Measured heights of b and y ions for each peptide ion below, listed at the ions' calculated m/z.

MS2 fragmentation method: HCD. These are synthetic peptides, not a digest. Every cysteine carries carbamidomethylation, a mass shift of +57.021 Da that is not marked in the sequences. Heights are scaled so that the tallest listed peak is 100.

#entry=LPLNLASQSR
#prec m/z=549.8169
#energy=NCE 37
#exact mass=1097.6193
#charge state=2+
m/z  I(rel)  assignment
175.119  7  y1
211.144  42  b2
262.151  4  y2
324.228  3  b3
390.210  4  y3
438.271  11  b4
477.242  27  y4
493.275  12  y9^2
548.279  56  y5
551.355  1  b5
661.363  35  y6
775.406  100  y7
888.490  63  y8
985.543  18  y9
END

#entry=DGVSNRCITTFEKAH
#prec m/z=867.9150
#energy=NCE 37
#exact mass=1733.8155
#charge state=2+
m/z  I(rel)  assignment
156.077  100  y1
227.114  32  y2
272.124  3  b3
355.209  8  y3
629.300  4  b6
781.891  3  y13^2
789.331  3  b7
790.380  8  b14^2
810.402  3  y14^2
902.415  5  b8
1003.463  3  b9
1104.510  5  b10
1251.579  4  b11
1508.716  3  b13
END

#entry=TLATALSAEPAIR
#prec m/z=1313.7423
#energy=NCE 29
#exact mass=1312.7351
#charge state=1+
m/z  I(rel)  assignment
175.119  28  y1
456.293  100  y4
458.261  4  b5
571.345  3  b6
585.336  2  y5
658.377  3  b7
729.414  3  b8
743.405  2  y7
858.457  12  b9
END

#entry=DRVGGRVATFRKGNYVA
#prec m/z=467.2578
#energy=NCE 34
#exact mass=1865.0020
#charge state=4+
m/z  I(rel)  assignment
189.123  8  y2
272.135  3  b2
321.178  10  b6^2
405.895  3  b11^3
406.230  5  b8^2
409.228  37  y11^3
448.593  2  b12^3
456.754  4  b9^2
467.600  12  b13^3
480.269  2  y13^3
505.615  69  b14^3
530.288  6  b10^2
559.969  100  b15^3
584.332  23  y16^3
592.992  20  b16^3
608.339  2  b11^2
641.348  2  b6
757.919  1  b14^2
END